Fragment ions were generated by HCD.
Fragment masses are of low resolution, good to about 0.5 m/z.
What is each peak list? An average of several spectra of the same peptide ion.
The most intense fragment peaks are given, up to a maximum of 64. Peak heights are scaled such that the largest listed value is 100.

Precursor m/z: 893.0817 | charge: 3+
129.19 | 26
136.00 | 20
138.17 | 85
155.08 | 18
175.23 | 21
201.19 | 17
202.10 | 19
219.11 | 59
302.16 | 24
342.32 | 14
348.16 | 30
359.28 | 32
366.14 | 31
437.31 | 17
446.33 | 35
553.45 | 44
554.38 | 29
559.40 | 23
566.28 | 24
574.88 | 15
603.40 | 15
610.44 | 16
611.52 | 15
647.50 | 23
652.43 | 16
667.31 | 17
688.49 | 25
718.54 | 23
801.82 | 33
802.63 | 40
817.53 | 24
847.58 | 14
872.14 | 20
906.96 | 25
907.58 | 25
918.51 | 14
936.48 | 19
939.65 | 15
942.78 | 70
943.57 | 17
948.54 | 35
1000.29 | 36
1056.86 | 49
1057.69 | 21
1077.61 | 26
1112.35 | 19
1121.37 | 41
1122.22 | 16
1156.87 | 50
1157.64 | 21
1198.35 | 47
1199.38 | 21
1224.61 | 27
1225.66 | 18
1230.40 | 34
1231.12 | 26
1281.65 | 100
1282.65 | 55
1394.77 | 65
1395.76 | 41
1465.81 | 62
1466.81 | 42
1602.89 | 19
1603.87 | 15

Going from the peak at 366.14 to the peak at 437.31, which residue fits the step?
Gap of 71.17 observed, consistent with residue mass 71.04 for alanine (A).

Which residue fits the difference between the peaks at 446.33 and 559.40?
Measured gap 113.07 versus residue mass 113.08: a match to leucine or isoleucine (L/I).

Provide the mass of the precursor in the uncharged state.
2676.223 Da. Working: subtract the proton mass 1.00728 from the m/z, then multiply by 3.

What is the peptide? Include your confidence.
{"AM[Oxidation]M[Oxidation]AELDAPLHALGFEMEELSPSR": "99%"}

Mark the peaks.
175.23 (y1); 359.28 (y3); 446.33 (y4); 559.40 (y5); 688.49 (y6); 817.53 (y7); 948.54 (y8); 1077.61 (y9); 1224.61 (y10); 1281.65 (y11); 1394.77 (y12); 1465.81 (y13); 1602.89 (y14); 801.82 (y14(2+)); 906.96 (y16(2+)); 942.78 (y17(2+)); 1000.29 (y18(2+)); 667.31 (y18(3+)); 1056.86 (y19(2+)); 1121.37 (y20(2+)); 1156.87 (y21(2+)); 1230.40 (y22(2+)); 219.11 (b2); 366.14 (b3); 437.31 (b4); 566.28 (b5); 342.32 (y3-NH3); 1112.35 (y20-H2O(2+)); 201.19 (b2-H2O); 348.16 (b3-H2O); 718.54 (b14-H2O(2+)); 1225.66 (y10 13C); 1282.65 (y11 13C); 1395.76 (y12 13C); 1466.81 (y13 13C); 1603.87 (y14 13C)

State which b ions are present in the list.
b2, b3, b4 and b5.